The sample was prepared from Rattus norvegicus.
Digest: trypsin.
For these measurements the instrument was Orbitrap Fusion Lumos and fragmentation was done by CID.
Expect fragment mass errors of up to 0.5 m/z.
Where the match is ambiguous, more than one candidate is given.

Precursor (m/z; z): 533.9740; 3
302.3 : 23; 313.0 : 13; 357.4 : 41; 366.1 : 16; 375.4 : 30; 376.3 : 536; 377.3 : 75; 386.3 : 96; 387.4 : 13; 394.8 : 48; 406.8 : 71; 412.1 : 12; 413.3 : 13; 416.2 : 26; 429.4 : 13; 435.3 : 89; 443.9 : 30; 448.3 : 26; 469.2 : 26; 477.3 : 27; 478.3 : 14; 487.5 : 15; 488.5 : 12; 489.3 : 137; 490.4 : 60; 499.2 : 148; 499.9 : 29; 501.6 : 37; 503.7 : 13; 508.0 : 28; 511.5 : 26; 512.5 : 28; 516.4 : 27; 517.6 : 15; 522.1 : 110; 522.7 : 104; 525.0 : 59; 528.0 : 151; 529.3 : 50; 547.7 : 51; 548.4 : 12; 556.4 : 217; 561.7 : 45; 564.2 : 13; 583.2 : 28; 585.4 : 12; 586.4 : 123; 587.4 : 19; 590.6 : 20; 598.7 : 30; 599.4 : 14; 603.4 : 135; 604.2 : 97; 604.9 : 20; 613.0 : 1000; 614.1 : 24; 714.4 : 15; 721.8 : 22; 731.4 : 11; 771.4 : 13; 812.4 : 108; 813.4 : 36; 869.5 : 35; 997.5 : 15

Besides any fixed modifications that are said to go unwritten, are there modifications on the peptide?
Yes, specifically a TMT 6/10/11-plex tag on the N-terminus and a TMT 6/10/11-plex tag on K11.

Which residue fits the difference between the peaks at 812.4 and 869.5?
Observed 57.1, residue mass 57.0, matched to glycine (G).

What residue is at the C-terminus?
Lysine, i.e. K.

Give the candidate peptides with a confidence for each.
- (+229.16)-DALGPEGQNIK(+229.16) 99%

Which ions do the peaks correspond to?
302.3	y3++
376.3	y1+
377.3	y1+ M+1
394.8	y5++
406.8	b6++
416.2	b2+
435.3	b7++
489.3	y2+
490.4	y2+ M+1
508.0	y7++
529.3	b3+
556.4	b9++
586.4	b4+
587.4	b4+ M+1
603.4	y3+
613.0	b10++
812.4	b6+
813.4	b6+ M+1
869.5	b7+
997.5	b8+

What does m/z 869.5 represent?
What appears at m/z 869.5 is b7+, namely the first 7 residues (DALGPEG), charge 1+.

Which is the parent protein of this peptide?
Pyruvate kinase PKLR (Pklr, P12928), residues 299 to 309.